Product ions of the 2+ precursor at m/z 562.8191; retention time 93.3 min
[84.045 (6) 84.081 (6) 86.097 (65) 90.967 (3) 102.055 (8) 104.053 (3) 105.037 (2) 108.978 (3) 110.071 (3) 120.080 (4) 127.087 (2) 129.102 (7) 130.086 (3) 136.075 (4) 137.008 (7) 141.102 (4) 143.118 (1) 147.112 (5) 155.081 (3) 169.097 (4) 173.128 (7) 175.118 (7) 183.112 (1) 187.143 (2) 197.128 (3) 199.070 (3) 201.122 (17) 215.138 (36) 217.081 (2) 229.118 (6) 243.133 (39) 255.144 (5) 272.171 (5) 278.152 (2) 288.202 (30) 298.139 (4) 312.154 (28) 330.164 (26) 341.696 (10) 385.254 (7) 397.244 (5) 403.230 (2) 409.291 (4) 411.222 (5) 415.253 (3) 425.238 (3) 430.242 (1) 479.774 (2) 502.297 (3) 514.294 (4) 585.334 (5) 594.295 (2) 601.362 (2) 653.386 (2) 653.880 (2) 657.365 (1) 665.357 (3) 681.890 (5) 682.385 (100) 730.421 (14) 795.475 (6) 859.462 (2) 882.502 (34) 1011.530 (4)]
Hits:
1) LESLPAQ[Deamidated]LPR, 99%
PTMs: deamidation on Q7
Elemental formula: C50H85N13O16
Mass error: -0.1 ppm
Bonds covered: 8 of 9
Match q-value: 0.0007
Observed mass: 1123.624 Da
Residues whose order the peaks leave open: L1-E2
Peak labels: {"y1 +R": 175.118, "y2 +P": 272.171, "y3 +L": 385.254, "y4 +Q[Deamidated]": 514.294, "y5 +A": 585.334, "y6 +P": 682.385, "y6^2": 341.696, "y7 +L": 795.475, "y8 +S": 882.502, "b2 +LE": 243.133, "b3 +S": 330.164, "y2-NH3": 255.144, "y6-NH3": 665.357, "b3-H2O": 312.154, "b4-H2O": 425.238, "a2": 215.138, "internal PA-CO": 141.102, "internal PA": 169.097, "internal SL-CO": 173.128, "internal SL-H2O": 183.112, "internal ES-H2O": 199.070, "internal SL": 201.122, "internal ES": 217.081, "internal PAQ[Deamidated]": 298.139, "internal LPAQ[Deamidated]": 411.222, "E-H2O immonium": 84.045, "L/I immonium": 86.097, "E immonium": 102.055}

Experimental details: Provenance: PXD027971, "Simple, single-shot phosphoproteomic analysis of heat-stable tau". The study covers Macaca mulatta and Rattus norvegicus. For digestion, trypsin was used. Spectra were acquired on Q Exactive.